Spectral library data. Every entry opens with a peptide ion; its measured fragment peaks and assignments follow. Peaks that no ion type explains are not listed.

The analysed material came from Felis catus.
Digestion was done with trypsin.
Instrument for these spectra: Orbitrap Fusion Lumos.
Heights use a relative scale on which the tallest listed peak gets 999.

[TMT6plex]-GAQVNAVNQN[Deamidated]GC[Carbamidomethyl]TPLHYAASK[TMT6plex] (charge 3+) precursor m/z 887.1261
110.071	281	imm. H
230.170	724	tag ion
330.234	174	a2
358.230	162	b2
376.276	253	y1
453.256	403	y6++
463.307	337	y2
486.287	427	b3
534.343	425	y3
557.358	158	a4
558.322	300	y8++
585.354	261	b4
605.381	913	y4
699.398	465	b5
768.444	999	y5
770.433	723	b6
869.504	684	b7
905.505	313	y6
946.465	211	b16++
983.538	370	b8
1000.570	168	y7-H2O
1027.993	225	b17++
1111.604	260	b9
1115.630	224	y8
1226.625	317	b10
Conf.: secure, 98%

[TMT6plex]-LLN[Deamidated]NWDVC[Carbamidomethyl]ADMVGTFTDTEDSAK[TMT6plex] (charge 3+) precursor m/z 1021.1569
104.053	54	imm. M
120.080	185	imm. F
133.042	96	imm. C(cam)
159.091	77	imm. W
230.169	236	tag ion
232.074	133	int(C[Carbamidomethyl]A)
343.254	156	b1
347.101	650	int(C[Carbamidomethyl]AD)
376.275	434	y1
447.312	283	y2
456.338	166	b2
534.343	428	y3
571.364	499	b3
649.371	354	y4
685.406	350	b4
760.399	80	y5-H2O
778.412	221	y5
871.486	190	b5
879.461	346	y6
986.512	999	b6
994.486	202	y7
1077.519	79	y8-H2O
1085.581	843	b7
1095.533	425	y8
1242.602	197	y9
1382.656	101	y11-H2O
1400.672	275	y11
1431.674	323	b10
1562.711	136	b11
Conf.: probable, 95%